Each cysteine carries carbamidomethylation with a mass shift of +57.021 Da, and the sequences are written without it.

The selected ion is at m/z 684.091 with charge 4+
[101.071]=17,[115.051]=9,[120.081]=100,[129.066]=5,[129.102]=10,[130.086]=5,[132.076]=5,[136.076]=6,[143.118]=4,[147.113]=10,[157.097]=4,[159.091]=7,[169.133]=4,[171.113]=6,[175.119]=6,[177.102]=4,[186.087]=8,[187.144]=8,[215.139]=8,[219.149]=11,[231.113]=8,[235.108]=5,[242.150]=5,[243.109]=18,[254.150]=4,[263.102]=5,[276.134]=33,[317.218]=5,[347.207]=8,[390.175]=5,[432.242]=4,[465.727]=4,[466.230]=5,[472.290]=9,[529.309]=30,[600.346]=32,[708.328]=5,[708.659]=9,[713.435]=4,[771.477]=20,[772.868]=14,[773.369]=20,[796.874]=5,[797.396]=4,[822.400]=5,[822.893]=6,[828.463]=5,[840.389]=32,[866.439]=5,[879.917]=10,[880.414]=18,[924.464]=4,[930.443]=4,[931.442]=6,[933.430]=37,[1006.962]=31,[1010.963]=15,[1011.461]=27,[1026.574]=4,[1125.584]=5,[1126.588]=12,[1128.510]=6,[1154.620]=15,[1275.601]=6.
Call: TGYKREHINLGCDVDFDIAGPSIR, fairly high
Modified residues: only the fixed ones; Calculated monoisotopic mass: 2732.3340 Da; Bond coverage: 9 of 23; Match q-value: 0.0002; Protein match: Non-selective voltage-gated ion channel VDAC1 (Vdac1, Q60932); Residues: 129-152
Fragment matches: 175.119 is y1, 472.290 is y4, 529.309 is y5, 600.346 is y6, 713.435 is y7, 828.463 is y8, 772.868 is b13++, 822.400 is b14++, 879.917 is b15++, 1010.963 is b17++, 242.150 is internal IAG, 120.081 is imm F, 136.076 is imm Y, 773.369 is b13++ iso1, 880.414 is b15++ iso1, 1011.461 is b17++ iso1

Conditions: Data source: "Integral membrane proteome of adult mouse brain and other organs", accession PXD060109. Origin (species): Mus musculus. For digestion, trypsin was used.